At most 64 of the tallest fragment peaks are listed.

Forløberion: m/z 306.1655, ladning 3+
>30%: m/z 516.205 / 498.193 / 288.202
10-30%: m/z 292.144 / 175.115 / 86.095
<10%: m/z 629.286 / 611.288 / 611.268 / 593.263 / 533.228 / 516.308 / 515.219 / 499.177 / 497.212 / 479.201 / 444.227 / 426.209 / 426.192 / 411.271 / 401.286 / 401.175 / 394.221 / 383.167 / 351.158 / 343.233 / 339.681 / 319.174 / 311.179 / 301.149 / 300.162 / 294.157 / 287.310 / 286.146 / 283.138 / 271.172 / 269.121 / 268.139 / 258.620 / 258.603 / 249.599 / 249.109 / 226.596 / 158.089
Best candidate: ERDDILR [high]
Modified residues: none
Formula: C37H65N13O14
Calculated monoisotopic mass: 915.4774 Da
Error: -3.0 ppm
Intensity explained: 76%
Backbone bonds with an ion: 6 of 6
Protein: Vinculin (VCL, P18206)
Position in protein: 427-433
Species: Homo sapiens
Precursor neutral mass: 915.475 Da
Order taken from the database: none
Assigned peaks: imm L/I at 86.095, y1-NH3 at 158.089, y1 at 175.115, b4-H2O++ at 249.599, b4++ at 258.603, b2-H2O at 268.139, b2-NH3 at 269.121, y2-NH3 at 271.172, b2 at 286.146, y2 at 288.202, precursor-H2O+++ at 300.162, b3-H2O at 383.167, y6++ at 394.221, b3 at 401.175, y3 at 401.286, b4-H2O at 498.193, b4-NH3 at 499.177, b4 at 516.205, y4 at 516.308, b5-H2O at 611.288, b5 at 629.286

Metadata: Organism: Homo sapiens. Sample details: strain: 201B7 (induced pluripotent stem cell line); material: cells. The peptides result from digestion with trypsin. Instrument used: TripleTOF 5600.